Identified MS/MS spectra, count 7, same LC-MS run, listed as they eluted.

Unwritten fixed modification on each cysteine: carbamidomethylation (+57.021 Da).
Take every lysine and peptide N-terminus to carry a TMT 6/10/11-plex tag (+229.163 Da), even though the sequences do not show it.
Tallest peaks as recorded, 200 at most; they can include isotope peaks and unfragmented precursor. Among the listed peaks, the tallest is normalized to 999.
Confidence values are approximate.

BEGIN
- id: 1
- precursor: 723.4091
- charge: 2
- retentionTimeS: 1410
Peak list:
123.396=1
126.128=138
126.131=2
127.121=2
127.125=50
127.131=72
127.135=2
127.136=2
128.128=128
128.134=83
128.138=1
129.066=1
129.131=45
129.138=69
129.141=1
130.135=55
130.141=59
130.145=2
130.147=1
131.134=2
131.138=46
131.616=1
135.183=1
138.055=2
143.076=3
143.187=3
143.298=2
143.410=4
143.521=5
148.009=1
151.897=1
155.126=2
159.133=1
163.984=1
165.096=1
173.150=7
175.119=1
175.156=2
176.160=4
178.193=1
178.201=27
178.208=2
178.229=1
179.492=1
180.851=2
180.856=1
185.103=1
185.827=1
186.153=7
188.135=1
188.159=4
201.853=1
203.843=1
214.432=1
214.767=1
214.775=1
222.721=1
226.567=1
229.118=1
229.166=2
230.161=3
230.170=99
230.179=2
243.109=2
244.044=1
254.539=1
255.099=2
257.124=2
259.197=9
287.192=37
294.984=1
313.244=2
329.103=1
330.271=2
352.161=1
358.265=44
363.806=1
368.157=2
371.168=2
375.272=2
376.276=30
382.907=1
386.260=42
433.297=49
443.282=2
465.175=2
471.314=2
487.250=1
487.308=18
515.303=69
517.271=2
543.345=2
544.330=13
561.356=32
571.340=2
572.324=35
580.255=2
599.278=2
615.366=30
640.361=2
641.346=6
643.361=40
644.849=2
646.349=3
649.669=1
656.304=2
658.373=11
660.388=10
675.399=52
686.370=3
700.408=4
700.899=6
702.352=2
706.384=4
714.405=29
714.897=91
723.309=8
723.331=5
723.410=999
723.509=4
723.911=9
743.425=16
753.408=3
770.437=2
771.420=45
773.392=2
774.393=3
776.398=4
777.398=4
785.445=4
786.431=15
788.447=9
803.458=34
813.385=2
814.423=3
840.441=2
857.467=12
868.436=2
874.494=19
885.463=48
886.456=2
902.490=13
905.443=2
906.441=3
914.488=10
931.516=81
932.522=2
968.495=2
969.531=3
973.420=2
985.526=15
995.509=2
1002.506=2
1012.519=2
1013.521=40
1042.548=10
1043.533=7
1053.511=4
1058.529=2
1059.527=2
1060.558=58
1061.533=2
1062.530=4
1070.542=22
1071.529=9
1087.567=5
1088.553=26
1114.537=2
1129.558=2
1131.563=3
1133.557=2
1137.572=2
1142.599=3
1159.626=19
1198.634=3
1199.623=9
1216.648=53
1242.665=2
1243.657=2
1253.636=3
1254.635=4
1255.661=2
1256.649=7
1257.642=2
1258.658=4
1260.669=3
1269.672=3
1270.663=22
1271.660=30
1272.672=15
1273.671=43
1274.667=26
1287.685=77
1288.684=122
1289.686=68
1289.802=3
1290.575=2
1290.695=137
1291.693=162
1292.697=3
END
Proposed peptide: GVEGAQNQGK
Conf.: confident, 99%
Theoretical neutral mass: 1444.8040 Da; Precursor error: -0.2 ppm; Protein's organism: Mus musculus
Labelled peaks: 126.13: reporter ion, 126.13: reporter ion, 127.12: reporter ion, 127.13: reporter ion, 127.13: reporter ion, 127.14: reporter ion, 127.14: reporter ion, 128.13: reporter ion, 128.13: reporter ion, 128.14: reporter ion, 129.07: internal GA, 129.13: reporter ion, 129.14: reporter ion, 129.14: reporter ion, 130.14: reporter ion, 130.14: reporter ion, 130.15: reporter ion, 130.15: reporter ion, 131.13: reporter ion, 131.14: reporter ion, 229.12: internal VE, 230.17: whole tag, 243.11: internal QN, 257.12: internal GAQ, 259.20: a1, 287.19: b1, 358.27: a2, 371.17: internal QNQ, 376.28: y1, 386.26: b2, 433.30: y2, 487.31: a3, 515.30: b3, 543.35: y3-H2O, 544.33: y3-NH3, 561.36: y3, 572.32: b4, 615.37: a5, 643.36: b5, 658.37: y4-NH3, 675.40: y4, 714.41: prec-H2O 2+, 714.90: prec-NH3 2+, 723.41: prec 2+, 723.91: prec 2+ iso1, 743.43: a6, 753.41: b6-H2O, 771.42: b6, 786.43: y5-NH3, 803.46: y5, 857.47: y6-NH3, 868.44: b7-NH3, 874.49: y6, 885.46: b7, 914.49: y7-NH3, 931.52: y7, 932.52: y7 iso1, 985.53: a8, 995.51: b8-H2O, 1013.52: b8, 1042.55: y8-H2O, 1043.53: y8-NH3, 1053.51: b9-NH3, 1060.56: y8, 1070.54: b9, 1142.60: y9-NH3, 1159.63: y9

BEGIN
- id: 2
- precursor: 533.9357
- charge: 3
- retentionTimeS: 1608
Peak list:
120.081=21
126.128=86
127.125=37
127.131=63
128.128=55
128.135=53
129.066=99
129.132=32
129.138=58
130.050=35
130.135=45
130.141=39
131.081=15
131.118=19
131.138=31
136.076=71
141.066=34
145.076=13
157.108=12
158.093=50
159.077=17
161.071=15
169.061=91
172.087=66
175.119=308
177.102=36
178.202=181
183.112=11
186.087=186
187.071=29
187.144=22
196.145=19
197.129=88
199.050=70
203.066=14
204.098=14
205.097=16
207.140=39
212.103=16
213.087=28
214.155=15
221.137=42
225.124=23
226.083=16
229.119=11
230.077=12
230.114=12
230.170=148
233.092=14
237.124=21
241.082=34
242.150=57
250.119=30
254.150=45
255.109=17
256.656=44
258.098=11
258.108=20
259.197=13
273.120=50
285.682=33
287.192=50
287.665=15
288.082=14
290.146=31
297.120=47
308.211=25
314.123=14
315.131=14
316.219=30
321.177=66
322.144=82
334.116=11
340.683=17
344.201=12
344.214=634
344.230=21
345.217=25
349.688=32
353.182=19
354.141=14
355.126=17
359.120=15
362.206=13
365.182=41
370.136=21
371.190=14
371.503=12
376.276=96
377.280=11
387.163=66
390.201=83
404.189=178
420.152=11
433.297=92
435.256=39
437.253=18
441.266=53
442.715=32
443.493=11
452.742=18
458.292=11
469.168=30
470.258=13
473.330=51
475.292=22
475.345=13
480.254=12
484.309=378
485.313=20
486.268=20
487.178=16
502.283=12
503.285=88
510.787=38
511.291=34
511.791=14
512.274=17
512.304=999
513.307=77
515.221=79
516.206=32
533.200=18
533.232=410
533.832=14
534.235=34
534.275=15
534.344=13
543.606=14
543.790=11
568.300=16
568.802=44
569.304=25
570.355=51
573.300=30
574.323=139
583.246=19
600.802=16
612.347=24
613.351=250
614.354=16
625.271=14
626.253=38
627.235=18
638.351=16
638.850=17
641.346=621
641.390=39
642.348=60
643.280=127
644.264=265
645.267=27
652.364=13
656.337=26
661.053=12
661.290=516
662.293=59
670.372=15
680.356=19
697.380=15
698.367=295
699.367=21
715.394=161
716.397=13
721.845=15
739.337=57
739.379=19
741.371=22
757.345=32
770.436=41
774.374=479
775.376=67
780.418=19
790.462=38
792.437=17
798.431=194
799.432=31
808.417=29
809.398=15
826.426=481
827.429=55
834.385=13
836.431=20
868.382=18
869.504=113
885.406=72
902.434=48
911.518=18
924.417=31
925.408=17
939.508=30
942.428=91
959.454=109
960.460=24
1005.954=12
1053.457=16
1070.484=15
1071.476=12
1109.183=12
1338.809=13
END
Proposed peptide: GGPAEGQLQENDR
Conf.: confident, 99%
Theoretical neutral mass: 1598.7852 Da; Precursor error: +0.1 ppm; Protein's organism: Mus musculus
Labelled peaks: 126.13: reporter ion, 127.13: reporter ion, 127.13: reporter ion, 128.13: reporter ion, 128.14: reporter ion, 129.13: reporter ion, 129.14: reporter ion, 130.14: reporter ion, 130.14: reporter ion, 131.14: reporter ion, 157.11: y1-H2O, 158.09: y1-NH3, 159.08: internal EG-CO, 169.06: internal EG-H2O, 175.12: y1, 186.09: internal GQ, 187.07: internal EG, 214.16: internal QL-CO, 230.08: internal ND, 230.11: internal QE-CO, 230.17: whole tag, 242.15: internal QL, 258.11: internal QE, 259.20: a1, 273.12: y2-NH3, 287.19: b1, 290.15: y2, 297.12: internal EGQ-H2O, 315.13: internal EGQ, 316.22: a2, 322.14: y5-H2O 2+, 344.21: b2, 345.22: b2 iso1, 353.18: internal LQE-H2O, 359.12: internal END, 371.19: internal LQE, 387.16: y3-NH3, 404.19: y3, 441.27: b3, 442.72: y7-H2O 2+, 484.31: a4, 485.31: a4 iso1, 487.18: internal QEND, 512.30: b4, 513.31: b4 iso1, 515.22: y4-H2O, 516.21: y4-NH3, 613.35: a5, 614.35: a5 iso1, 641.35: b5, 642.35: b5 iso1, 643.28: y5-H2O, 644.26: y5-NH3, 645.27: y5-NH3 iso1, 661.29: y5, 662.29: y5 iso1, 670.37: a6, 680.36: b6-H2O, 698.37: b6, 699.37: b6 iso1, 757.35: y6-NH3, 774.37: y6, 775.38: y6 iso1, 798.43: a7, 799.43: a7 iso1, 808.42: b7-H2O, 809.40: b7-NH3, 826.43: b7, 827.43: b7 iso1, 885.41: y7-NH3, 902.43: y7, 911.52: a8, 939.51: b8, 942.43: y8-NH3, 959.45: y8, 960.46: y8 iso1, 1070.48: y9-H2O

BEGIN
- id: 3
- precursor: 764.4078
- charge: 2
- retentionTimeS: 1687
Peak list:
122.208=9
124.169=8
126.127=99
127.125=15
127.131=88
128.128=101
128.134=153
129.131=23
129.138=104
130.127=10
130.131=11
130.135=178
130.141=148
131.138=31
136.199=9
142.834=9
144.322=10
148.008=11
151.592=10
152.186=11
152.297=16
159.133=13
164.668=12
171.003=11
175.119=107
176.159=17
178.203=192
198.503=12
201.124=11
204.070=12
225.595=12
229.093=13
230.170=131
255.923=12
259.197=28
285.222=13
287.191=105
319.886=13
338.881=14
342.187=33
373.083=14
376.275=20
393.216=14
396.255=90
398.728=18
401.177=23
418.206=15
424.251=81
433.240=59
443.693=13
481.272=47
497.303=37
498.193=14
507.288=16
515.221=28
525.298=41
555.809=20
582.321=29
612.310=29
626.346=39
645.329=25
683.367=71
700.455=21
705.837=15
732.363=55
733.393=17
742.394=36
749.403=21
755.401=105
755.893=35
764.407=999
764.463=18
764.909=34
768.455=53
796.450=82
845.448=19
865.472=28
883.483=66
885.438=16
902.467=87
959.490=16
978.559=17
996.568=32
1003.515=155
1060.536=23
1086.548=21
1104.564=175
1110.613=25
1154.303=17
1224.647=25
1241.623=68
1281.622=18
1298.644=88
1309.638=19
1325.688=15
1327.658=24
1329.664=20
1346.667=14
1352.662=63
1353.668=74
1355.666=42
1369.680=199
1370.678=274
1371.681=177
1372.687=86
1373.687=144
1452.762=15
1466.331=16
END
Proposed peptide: GHTTGLSLNNER
Conf.: confident, 99%
Theoretical neutral mass: 1526.8004 Da; Precursor error: +0.4 ppm; Protein's organism: Mus musculus
Labelled peaks: 126.13: reporter ion, 127.13: reporter ion, 127.13: reporter ion, 128.13: reporter ion, 128.13: reporter ion, 129.13: reporter ion, 129.14: reporter ion, 130.13: reporter ion, 130.13: reporter ion, 130.14: reporter ion, 130.14: reporter ion, 131.14: reporter ion, 175.12: y1, 201.12: internal LS, 229.09: internal NN, 230.17: whole tag, 259.20: a1, 287.19: b1, 396.26: a2, 398.73: b6 2+, 401.18: y3-NH3, 418.21: y3, 424.25: b2, 433.24: b7-H2O 2+, 497.30: a3, 507.29: b3-H2O, 515.22: y4-NH3, 525.30: b3, 555.81: b9 2+, 612.31: y11-H2O 2+, 626.35: b4, 645.33: y5, 683.37: b5, 732.36: y6, 755.40: prec-H2O 2+, 755.89: prec-NH3 2+, 764.41: prec 2+, 764.91: prec 2+ iso1, 768.46: a6, 796.45: b6, 845.45: y7, 865.47: b7-H2O, 883.48: b7, 885.44: y8-NH3, 902.47: y8, 978.56: b8-H2O, 996.57: b8, 1003.52: y9, 1086.55: y10-H2O, 1104.56: y10, 1110.61: b9, 1224.65: b10, 1241.62: y11

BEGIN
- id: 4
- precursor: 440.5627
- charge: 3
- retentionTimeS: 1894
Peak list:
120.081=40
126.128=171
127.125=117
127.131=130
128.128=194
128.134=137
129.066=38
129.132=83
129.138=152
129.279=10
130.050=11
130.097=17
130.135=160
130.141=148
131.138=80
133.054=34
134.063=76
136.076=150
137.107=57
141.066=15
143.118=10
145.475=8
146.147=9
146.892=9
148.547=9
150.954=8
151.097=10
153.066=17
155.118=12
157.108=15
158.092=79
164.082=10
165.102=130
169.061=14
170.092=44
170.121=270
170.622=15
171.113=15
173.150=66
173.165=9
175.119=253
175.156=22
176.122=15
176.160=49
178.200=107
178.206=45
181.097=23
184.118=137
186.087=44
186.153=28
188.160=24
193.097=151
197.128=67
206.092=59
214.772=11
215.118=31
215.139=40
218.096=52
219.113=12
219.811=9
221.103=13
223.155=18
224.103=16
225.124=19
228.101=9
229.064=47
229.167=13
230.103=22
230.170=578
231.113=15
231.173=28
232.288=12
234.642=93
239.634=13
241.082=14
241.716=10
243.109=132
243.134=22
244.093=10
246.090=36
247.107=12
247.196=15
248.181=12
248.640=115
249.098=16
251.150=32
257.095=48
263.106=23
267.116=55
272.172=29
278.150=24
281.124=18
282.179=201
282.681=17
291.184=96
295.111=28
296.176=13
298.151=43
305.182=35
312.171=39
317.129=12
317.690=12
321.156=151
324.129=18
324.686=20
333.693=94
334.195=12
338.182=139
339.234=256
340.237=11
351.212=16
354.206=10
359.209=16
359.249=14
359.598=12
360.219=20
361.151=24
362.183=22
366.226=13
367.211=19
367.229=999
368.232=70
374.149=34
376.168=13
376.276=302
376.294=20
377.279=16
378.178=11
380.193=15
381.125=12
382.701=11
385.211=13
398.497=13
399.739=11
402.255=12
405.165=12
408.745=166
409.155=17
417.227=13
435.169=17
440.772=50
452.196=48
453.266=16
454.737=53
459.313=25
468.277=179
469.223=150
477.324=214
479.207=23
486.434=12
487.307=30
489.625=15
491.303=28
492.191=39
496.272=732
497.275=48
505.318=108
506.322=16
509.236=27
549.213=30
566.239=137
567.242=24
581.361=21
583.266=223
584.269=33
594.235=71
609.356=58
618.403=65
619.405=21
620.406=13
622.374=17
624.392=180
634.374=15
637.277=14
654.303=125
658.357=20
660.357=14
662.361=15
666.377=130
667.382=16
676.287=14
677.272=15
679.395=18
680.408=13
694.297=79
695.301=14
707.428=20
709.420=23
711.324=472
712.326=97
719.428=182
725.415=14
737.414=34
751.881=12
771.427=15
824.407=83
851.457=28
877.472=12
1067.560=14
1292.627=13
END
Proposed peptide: HELGANMYR
Conf.: confident, 99%
Theoretical neutral mass: 1318.6655 Da; Precursor error: +0.6 ppm; Protein's organism: Mus musculus
Labelled peaks: 126.13: reporter ion, 127.13: reporter ion, 127.13: reporter ion, 128.13: reporter ion, 128.13: reporter ion, 129.07: internal GA, 129.13: reporter ion, 129.14: reporter ion, 130.14: reporter ion, 130.14: reporter ion, 131.14: reporter ion, 136.08: immonium Y, 143.12: internal LG-CO, 157.11: y1-H2O, 158.09: y1-NH3, 171.11: internal LG, 175.12: y1, 176.12: y1 iso1, 184.12: b1 2+, 186.09: internal AN, 215.14: internal EL-CO, 218.10: internal NM-CO, 225.12: internal EL-H2O, 230.17: whole tag, 231.17: whole tag iso1, 239.63: b2-H2O 2+, 243.11: internal GAN, 243.13: internal EL, 246.09: internal NM, 248.64: b2 2+, 267.12: internal MY-CO, 295.11: internal MY, 296.18: b3-H2O 2+, 305.18: b3 2+, 317.13: internal ANM, 321.16: y2-NH3, 324.69: b4-H2O 2+, 333.69: b4 2+, 334.20: b4 2+ iso1, 338.18: y2, 339.23: a1, 340.24: a1 iso1, 367.23: b1, 368.23: b1 iso1, 374.15: internal GANM, 409.16: internal NMY, 417.23: b6-H2O 2+, 452.20: y3-NH3, 468.28: a2, 469.22: y3, 496.27: b2, 497.28: b2 iso1, 566.24: y4-NH3, 567.24: y4-NH3 iso1, 581.36: a3, 583.27: y4, 584.27: y4 iso1, 609.36: b3, 637.28: y5-NH3, 654.30: y5, 666.38: b4, 667.38: b4 iso1, 694.30: y6-NH3, 695.30: y6-NH3 iso1, 709.42: a5, 711.32: y6, 712.33: y6 iso1, 737.41: b5, 824.41: y7, 851.46: b6

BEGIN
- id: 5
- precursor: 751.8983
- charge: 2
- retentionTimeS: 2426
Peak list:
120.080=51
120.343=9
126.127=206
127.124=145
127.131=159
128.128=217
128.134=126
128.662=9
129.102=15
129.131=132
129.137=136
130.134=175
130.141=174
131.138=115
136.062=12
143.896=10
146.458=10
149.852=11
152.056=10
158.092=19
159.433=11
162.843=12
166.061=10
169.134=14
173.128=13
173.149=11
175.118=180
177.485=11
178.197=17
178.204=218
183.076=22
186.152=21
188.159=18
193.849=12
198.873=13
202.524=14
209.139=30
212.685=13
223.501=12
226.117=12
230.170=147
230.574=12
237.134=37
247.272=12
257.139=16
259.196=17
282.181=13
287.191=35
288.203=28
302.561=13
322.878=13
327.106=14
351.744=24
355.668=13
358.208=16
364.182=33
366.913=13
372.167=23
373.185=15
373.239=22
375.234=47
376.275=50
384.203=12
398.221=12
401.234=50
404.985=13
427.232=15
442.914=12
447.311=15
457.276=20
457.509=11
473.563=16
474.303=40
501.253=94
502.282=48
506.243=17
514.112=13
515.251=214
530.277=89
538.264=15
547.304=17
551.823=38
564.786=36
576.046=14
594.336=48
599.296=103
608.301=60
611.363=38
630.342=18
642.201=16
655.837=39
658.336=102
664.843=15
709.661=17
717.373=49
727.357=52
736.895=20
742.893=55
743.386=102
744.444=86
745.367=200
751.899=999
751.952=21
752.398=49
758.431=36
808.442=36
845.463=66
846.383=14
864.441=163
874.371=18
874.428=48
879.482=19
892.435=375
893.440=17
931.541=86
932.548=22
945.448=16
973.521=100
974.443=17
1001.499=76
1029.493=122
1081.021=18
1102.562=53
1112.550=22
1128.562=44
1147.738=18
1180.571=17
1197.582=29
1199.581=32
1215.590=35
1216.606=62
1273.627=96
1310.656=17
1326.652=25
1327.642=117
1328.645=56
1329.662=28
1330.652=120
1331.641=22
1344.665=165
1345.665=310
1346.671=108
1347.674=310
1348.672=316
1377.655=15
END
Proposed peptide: GNEQSFHVSLR
Conf.: confident, 99%
Theoretical neutral mass: 1501.7840 Da; Precursor error: -1.3 ppm
Labelled peaks: 120.08: immonium F, 126.13: reporter ion, 127.12: reporter ion, 127.13: reporter ion, 128.13: reporter ion, 128.13: reporter ion, 129.13: reporter ion, 129.14: reporter ion, 130.13: reporter ion, 130.14: reporter ion, 131.14: reporter ion, 158.09: y1-NH3, 175.12: y1, 209.14: internal HV-CO, 230.17: whole tag, 237.13: internal HV, 259.20: a1, 287.19: b1, 288.20: y2, 358.21: y3-NH3, 372.17: internal SFH, 373.24: a2, 375.23: y3, 384.20: internal FHV, 401.23: b2, 457.28: y4-NH3, 474.30: y4, 502.28: a3, 506.24: b7-H2O 2+, 515.25: b7 2+, 530.28: b3, 564.79: b8 2+, 594.34: y5-NH3, 599.30: b9-H2O 2+, 608.30: b9 2+, 611.36: y5, 630.34: a4, 655.84: b10-H2O 2+, 658.34: b4, 664.84: b10 2+, 717.37: a5, 727.36: b5-H2O, 742.89: prec-H2O 2+, 743.39: prec-NH3 2+, 745.37: b5, 751.90: prec 2+, 752.40: prec 2+ iso1, 758.43: y6, 845.46: y7, 864.44: a6, 874.43: b6-H2O, 892.44: b6, 893.44: b6 iso1, 973.52: y8, 1001.50: a7, 1029.49: b7, 1102.56: y9, 1128.56: b8, 1197.58: b9-H2O, 1199.58: y10-NH3, 1215.59: b9, 1216.61: y10

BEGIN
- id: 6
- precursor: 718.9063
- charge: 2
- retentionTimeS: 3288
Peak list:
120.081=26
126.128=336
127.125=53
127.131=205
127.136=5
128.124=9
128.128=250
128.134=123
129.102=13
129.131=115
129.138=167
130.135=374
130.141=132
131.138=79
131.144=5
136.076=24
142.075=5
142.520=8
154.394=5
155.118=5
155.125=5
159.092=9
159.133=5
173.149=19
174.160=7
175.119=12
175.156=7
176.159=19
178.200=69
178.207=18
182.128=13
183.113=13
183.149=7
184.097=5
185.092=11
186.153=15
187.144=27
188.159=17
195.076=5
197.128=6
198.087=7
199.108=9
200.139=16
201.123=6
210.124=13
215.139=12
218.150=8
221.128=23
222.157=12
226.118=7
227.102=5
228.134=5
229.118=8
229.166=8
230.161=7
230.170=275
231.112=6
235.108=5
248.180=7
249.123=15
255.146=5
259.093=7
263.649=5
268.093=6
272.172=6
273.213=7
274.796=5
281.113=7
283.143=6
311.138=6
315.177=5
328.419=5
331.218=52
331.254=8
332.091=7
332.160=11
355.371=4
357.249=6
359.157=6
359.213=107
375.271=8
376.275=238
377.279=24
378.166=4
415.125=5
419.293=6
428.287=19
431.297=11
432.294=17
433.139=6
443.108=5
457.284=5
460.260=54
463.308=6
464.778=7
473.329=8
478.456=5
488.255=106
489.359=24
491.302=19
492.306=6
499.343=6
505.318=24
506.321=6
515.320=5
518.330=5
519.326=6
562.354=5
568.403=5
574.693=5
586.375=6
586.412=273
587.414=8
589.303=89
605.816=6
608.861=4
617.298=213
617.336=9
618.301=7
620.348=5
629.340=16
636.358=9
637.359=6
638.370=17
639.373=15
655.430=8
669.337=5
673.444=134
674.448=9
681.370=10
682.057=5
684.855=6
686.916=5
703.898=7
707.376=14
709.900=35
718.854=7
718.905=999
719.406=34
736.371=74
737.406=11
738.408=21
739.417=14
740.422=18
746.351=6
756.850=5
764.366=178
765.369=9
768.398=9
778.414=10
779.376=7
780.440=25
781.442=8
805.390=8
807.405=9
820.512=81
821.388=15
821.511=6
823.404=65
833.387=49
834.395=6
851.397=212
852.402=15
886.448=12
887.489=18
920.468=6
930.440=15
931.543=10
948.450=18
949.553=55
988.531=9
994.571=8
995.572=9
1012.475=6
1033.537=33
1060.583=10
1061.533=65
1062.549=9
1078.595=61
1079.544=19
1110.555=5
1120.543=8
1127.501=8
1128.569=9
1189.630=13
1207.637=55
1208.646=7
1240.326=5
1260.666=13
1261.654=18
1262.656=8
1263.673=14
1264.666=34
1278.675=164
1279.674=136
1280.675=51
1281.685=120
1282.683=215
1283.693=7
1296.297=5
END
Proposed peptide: EEEFSPLK
Conf.: confident, 99%
Theoretical neutral mass: 1435.7964 Da; Precursor error: +1.1 ppm; Protein's organism: Mus musculus
Labelled peaks: 120.08: immonium F, 126.13: reporter ion, 127.13: reporter ion, 127.13: reporter ion, 127.14: reporter ion, 128.12: reporter ion, 128.13: reporter ion, 128.13: reporter ion, 129.13: reporter ion, 129.14: reporter ion, 130.14: reporter ion, 130.14: reporter ion, 131.14: reporter ion, 131.14: reporter ion, 185.09: internal SP, 230.17: whole tag, 235.11: internal FS, 259.09: internal EE, 331.22: a1, 332.16: internal FSP, 359.21: b1, 376.28: y1, 377.28: y1 iso1, 460.26: a2, 488.26: b2, 489.36: y2, 568.40: y3-H2O, 586.41: y3, 587.41: y3 iso1, 589.30: a3, 617.30: b3, 618.30: b3 iso1, 655.43: y4-H2O, 673.44: y4, 674.45: y4 iso1, 709.90: prec-H2O 2+, 718.91: prec 2+, 719.41: prec 2+ iso1, 736.37: a4, 746.35: b4-H2O, 764.37: b4, 765.37: b4 iso1, 820.51: y5, 821.51: y5 iso1, 823.40: a5, 833.39: b5-H2O, 834.40: b5-H2O iso1, 851.40: b5, 852.40: b5 iso1, 930.44: b6-H2O, 931.54: y6-H2O, 948.45: b6, 949.55: y6, 1033.54: a7, 1060.58: y7-H2O, 1061.53: b7, 1078.60: y7

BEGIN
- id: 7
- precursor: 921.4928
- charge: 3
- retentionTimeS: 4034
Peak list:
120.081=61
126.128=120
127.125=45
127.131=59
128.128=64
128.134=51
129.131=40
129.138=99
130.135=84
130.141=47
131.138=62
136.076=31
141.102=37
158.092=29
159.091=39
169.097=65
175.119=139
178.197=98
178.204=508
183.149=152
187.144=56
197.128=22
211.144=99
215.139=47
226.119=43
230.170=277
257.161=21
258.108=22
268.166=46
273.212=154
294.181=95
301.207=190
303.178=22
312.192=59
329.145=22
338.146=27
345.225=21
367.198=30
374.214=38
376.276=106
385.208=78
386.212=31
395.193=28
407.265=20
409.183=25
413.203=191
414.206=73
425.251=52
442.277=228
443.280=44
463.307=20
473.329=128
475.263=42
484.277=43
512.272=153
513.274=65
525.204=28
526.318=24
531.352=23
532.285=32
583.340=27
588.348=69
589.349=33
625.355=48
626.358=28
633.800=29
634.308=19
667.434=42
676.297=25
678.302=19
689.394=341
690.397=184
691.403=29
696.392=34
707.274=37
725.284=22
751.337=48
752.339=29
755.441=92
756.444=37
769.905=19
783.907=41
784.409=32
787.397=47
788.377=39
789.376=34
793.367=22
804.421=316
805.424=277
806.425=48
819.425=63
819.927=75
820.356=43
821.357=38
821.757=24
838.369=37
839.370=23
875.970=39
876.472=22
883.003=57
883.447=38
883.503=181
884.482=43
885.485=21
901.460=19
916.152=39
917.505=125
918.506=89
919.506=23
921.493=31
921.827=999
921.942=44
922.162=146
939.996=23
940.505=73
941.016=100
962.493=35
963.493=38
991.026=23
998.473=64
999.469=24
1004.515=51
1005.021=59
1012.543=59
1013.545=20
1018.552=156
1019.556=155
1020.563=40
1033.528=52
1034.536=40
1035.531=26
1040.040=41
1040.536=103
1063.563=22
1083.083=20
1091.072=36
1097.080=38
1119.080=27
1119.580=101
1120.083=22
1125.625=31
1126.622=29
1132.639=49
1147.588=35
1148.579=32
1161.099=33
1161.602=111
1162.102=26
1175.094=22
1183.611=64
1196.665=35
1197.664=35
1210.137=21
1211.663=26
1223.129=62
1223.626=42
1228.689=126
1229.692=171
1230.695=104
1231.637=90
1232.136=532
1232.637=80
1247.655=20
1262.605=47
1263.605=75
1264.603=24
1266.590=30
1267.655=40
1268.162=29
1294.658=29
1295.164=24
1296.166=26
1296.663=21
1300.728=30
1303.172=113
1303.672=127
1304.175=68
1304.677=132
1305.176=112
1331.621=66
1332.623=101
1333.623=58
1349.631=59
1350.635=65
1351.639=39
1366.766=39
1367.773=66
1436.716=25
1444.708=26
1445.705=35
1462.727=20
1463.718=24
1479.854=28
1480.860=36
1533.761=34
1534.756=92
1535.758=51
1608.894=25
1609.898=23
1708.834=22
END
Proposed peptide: APQGGGGEDRELGLALQEALEPAVR
Conf.: confident, 99%
Theoretical neutral mass: 2761.4562 Da; Precursor error: +0.1 ppm; Protein's organism: Mus musculus
Labelled peaks: 126.13: reporter ion, 127.13: reporter ion, 127.13: reporter ion, 128.13: reporter ion, 128.13: reporter ion, 129.13: reporter ion, 129.14: reporter ion, 130.14: reporter ion, 130.14: reporter ion, 131.14: reporter ion, 158.09: y1-NH3, 175.12: y1, 230.17: whole tag, 257.16: y2-NH3, 268.17: internal PAV, 273.21: a1, 301.21: b1, 329.15: internal QEA, 345.23: y3, 425.25: y4-NH3, 442.28: y4, 443.28: y4 iso1, 526.32: b3, 583.34: b4, 633.80: b11-NH3 2+, 634.31: b11-NH3 2+ iso1, 755.44: y7, 756.44: y7 iso1, 783.91: b14 2+, 784.41: b14 2+ iso1, 819.43: b15 2+, 819.93: b15 2+ iso1, 875.97: b16 2+, 876.47: b16 2+ iso1, 883.00: y16 2+, 883.45: b8, 884.48: y8, 885.49: y8 iso1, 921.49: prec 3+, 940.00: b17 2+, 998.47: b9, 999.47: b9 iso1, 1004.52: b18 2+, 1005.02: b18 2+ iso1, 1012.54: y9, 1013.55: y9 iso1, 1040.04: b19 2+, 1119.08: y22 2+, 1125.63: y10, 1126.62: y10 iso1, 1161.10: b21 2+, 1196.67: y11, 1197.66: y11 iso1, 1223.13: y24-NH3 2+, 1223.63: y24-NH3 2+ iso1, 1231.64: y24 2+, 1266.59: b11-NH3, 1366.77: y13, 1479.85: y14, 1480.86: y14 iso1, 1608.89: y15, 1609.90: y15 iso1

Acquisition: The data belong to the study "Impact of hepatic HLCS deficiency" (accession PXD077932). The origin of the sample is Mus musculus. Conditions of this sample: run type: fraction series; material: liver; genotype: Hlcs floxed; time: 24 h fasted; tmt mix: eGFP-injected control and iCre-injected Hlcs liver knockout; fraction: 17. Proteins were cut into peptides with trypsin. Acquisition details: instrument Orbitrap Fusion Lumos, fragmentation HCD.